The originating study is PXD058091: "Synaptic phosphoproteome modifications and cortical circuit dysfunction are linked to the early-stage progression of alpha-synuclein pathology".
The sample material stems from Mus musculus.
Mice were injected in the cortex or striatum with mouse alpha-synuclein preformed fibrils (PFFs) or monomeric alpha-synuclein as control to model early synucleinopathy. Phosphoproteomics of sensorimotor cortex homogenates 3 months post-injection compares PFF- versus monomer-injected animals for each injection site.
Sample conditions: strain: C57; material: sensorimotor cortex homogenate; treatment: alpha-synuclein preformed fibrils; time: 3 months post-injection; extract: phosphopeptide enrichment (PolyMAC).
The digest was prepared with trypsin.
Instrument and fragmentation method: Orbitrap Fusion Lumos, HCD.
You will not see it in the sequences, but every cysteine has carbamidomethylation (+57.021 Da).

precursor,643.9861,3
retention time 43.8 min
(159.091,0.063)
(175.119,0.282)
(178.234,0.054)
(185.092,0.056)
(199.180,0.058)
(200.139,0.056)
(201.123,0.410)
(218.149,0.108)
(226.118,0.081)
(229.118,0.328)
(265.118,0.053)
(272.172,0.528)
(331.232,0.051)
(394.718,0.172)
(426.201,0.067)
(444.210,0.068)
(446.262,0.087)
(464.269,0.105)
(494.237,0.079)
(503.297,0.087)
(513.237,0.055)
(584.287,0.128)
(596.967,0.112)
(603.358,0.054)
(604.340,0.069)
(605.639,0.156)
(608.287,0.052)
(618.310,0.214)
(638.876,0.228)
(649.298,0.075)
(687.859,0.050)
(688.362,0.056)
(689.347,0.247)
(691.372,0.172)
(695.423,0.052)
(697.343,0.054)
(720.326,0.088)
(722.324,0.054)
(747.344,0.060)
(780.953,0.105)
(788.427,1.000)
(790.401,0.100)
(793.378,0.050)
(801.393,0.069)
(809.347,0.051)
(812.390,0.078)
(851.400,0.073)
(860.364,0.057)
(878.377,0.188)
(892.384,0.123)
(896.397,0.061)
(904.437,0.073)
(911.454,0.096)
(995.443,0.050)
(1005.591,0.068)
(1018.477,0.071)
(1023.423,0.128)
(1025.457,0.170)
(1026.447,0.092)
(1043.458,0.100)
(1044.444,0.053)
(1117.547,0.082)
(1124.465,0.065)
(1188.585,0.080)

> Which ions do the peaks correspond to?
788.427 y7, 175.119 y1, 878.377 b8-H2O, 691.372 y6, 394.718 y7++, 1025.457 b9-H2O, 1043.458 b9, 1026.447 b9-NH3, 503.297 y4, 494.237 b4, 604.340 y5, 896.397 b8, 722.324 b6, 608.287 b5, 809.347 b7

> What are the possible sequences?
DQHLNNSSFVPSTSLQR - 99%

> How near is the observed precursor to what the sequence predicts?
Expected m/z 643.9853; deviation +1.3 ppm.

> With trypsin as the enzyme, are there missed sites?
No missed cleavages.

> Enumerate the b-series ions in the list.
b4, b5, b6, b7, b8 and b9.